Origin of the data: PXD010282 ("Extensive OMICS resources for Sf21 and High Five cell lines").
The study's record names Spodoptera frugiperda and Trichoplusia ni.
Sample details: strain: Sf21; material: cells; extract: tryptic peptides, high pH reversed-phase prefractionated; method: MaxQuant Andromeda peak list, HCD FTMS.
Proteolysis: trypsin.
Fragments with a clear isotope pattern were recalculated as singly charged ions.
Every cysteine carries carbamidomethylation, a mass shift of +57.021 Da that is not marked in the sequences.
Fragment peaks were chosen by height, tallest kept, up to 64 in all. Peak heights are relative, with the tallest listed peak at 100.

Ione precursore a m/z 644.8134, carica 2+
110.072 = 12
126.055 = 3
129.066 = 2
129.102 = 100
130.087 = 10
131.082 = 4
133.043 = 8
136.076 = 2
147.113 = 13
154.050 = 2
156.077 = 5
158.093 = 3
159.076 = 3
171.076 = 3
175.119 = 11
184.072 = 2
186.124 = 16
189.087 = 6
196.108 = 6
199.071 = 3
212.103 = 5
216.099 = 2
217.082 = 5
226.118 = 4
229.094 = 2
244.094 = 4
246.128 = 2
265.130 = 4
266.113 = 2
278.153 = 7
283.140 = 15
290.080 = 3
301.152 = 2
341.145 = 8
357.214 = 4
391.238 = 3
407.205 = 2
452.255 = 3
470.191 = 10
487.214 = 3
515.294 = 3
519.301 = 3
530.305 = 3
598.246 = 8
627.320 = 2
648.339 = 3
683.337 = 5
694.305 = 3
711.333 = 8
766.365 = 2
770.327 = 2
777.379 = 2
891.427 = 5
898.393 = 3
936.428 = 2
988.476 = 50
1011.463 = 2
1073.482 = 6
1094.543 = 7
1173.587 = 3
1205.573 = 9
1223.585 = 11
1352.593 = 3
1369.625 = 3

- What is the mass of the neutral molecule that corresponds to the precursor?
  The calculation (m/z − 1.00728) × 2 returns 1287.612 Da.

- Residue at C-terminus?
  K, lysine.

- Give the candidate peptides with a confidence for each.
    DGKPNEEQLMK | near certain, 99%

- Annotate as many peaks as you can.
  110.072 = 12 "n/a"
126.055 = 3 "n/a"
129.066 = 2 "n/a"
129.102 = 100 "y_1-H2O"
130.087 = 10 "y_1-NH3"
131.082 = 4 "n/a"
133.043 = 8 "n/a"
136.076 = 2 "n/a"
147.113 = 13 "y_1"
154.050 = 2 "n/a"
156.077 = 5 "n/a"
158.093 = 3 "n/a"
159.076 = 3 "n/a"
171.076 = 3 "n/a"
175.119 = 11 "n/a"
184.072 = 2 "n/a"
186.124 = 16 "n/a"
189.087 = 6 "n/a"
196.108 = 6 "n/a"
199.071 = 3 "n/a"
212.103 = 5 "n/a"
216.099 = 2 "n/a"
217.082 = 5 "n/a"
226.118 = 4 "n/a"
229.094 = 2 "n/a"
244.094 = 4 "n/a"
246.128 = 2 "n/a"
265.130 = 4 "n/a"
266.113 = 2 "n/a"
278.153 = 7 "y_2"
283.140 = 15 "b_3-H2O"
290.080 = 3 "n/a"
301.152 = 2 "b_3"
341.145 = 8 "internal PNE"
357.214 = 4 "n/a"
391.238 = 3 "y_3"
407.205 = 2 "n/a"
452.255 = 3 "n/a"
470.191 = 10 "internal PNEE"
487.214 = 3 "n/a"
515.294 = 3 "n/a"
519.301 = 3 "y_4"
530.305 = 3 "n/a"
598.246 = 8 "internal PNEEQ"
627.320 = 2 "n/a"
648.339 = 3 "y_5"
683.337 = 5 "n/a"
694.305 = 3 "n/a"
711.333 = 8 "internal PNEEQL"
766.365 = 2 "n/a"
770.327 = 2 "b_7"
777.379 = 2 "y_6"
891.427 = 5 "y_7"
898.393 = 3 "b_8"
936.428 = 2 "n/a"
988.476 = 50 "y_8"
1011.463 = 2 "b_9"
1073.482 = 6 "n/a"
1094.543 = 7 "n/a"
1173.587 = 3 "y_10"
1205.573 = 9 "n/a"
1223.585 = 11 "n/a"
1352.593 = 3 "n/a"
1369.625 = 3 "n/a"

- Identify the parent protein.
  Uncharacterized protein LOC118263159 (LOC118263159, A0A9R0DTB8, Spodoptera frugiperda), residues 178 to 188; the same sequence is also encoded elsewhere (other genes: 1).